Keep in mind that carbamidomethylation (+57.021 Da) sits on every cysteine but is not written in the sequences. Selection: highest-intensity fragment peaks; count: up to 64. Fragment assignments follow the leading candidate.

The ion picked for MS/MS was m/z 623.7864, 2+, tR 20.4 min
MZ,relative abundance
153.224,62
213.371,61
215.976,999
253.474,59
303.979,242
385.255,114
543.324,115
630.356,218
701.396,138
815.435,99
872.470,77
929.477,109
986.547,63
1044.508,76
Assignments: 385.255 is y3 +PIR | 543.324 is y5 +GT | 630.356 is y6 +S | 701.396 is y7 +A | 815.435 is y8 +N | 929.477 is y10 +GG | 1044.508 is y11 +D
Suggested sequence: SDDGGNASGTPIR
Chance of being right: 0.99
Chemical formula: C48H79N17O22; Monoisotopic mass: 1245.5586 Da; Error: -0.2 ppm; Intensity explained: 36%; Source protein: Adducin 3 (gamma) a (add3a, A0A2R8Q5P5); Residues: 466-478; Species: Danio rerio; Residues whose order the peaks leave open: S1-D2, G9-T10, P11-R13

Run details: The biological material was derived from Danio rerio. Sample conditions: material: photoreceptor outer segments (retina); genotype: wild type sibling; time: adult, 5 months; extract: sucrose gradient enriched outer segments. For digestion, trypsin was used. Instrument: Q Exactive HF, HCD.